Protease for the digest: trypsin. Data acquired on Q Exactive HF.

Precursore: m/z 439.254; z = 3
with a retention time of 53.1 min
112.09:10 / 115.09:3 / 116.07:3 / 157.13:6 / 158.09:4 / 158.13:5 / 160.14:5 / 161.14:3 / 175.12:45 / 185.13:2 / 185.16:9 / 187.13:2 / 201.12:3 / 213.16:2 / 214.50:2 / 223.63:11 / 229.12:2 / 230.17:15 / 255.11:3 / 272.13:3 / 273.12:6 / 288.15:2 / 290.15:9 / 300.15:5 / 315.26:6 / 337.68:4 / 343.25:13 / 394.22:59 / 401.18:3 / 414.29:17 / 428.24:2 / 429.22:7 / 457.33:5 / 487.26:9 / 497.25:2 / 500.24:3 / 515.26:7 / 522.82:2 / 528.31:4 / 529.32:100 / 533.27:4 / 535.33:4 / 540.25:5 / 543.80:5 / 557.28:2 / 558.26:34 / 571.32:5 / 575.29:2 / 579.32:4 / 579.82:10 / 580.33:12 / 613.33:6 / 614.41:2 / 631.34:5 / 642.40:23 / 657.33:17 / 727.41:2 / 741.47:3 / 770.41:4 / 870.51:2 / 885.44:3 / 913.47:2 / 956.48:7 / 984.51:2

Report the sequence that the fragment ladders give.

Precursor: m/z 439.254; charge: 3+; neutral mass: 1314.740 Da.

y series (read from the C-terminus; start 19.018, water plus a proton):
y1 175.12: +156.10 = R
y2 290.15: +115.03 = D
y4 575.29: +285.14 = perhaps E + R, or V + W (order unknown)
Going from the last y ion to the whole peptide (MH+): 740.46 = a stretch that the mass alone does not identify

b series, reading in from the N-terminus, initial value a proton (1.007):
b1 343.25: +342.24 = L/I with the terminal +229.16
b2 414.29: +71.04 = A
b3 529.32: +115.03 = D
b4 642.40: +113.08 = L/I
b5 741.47: +99.07 = V
b6 870.51: +129.04 = E
Step from the last b ion to MH+ less water: 427.23 = a stretch that the mass alone does not identify

Given the precursor mass, the b ion at 870.51 and the y ion at 290.15 break bonds that are 156.09 apart: R

The match is (tmt)-LADLVERDR (calculated mass 1314.746 Da). Telling L from I takes more than these masses.

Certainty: confident
Peak labels: 112.09 [imm R-NH3], 158.09 [y1-NH3], 175.12 [y1], 185.16 [internal LV-CO], 201.12 [internal DL-CO], 213.16 [internal LV], 223.63 [y3(2+)], 229.12 [internal DL], 230.17 [cleaved tag], 272.13 [y2-H2O], 273.12 [y2-NH3], 288.15 [y4(2+)], 290.15 [y2], 300.15 [internal ADL], 315.26 [a1], 337.68 [y5(2+)], 343.25 [b1], 394.22 [y6(2+)], 401.18 [internal ERD], 414.29 [b2], 428.24 [y3-H2O], 429.22 [y3-NH3], 487.26 [y8(2+)], 500.24 [internal VERD], 529.32 [b3], 557.28 [y4-H2O], 558.26 [y4-NH3], 571.32 [b8(2+)], 575.29 [y4], 614.41 [a4], 642.40 [b4], 657.33 [y5-NH3], 741.47 [b5], 770.41 [y6-NH3], 870.51 [b6], 885.44 [y7-NH3], 956.48 [y8-NH3]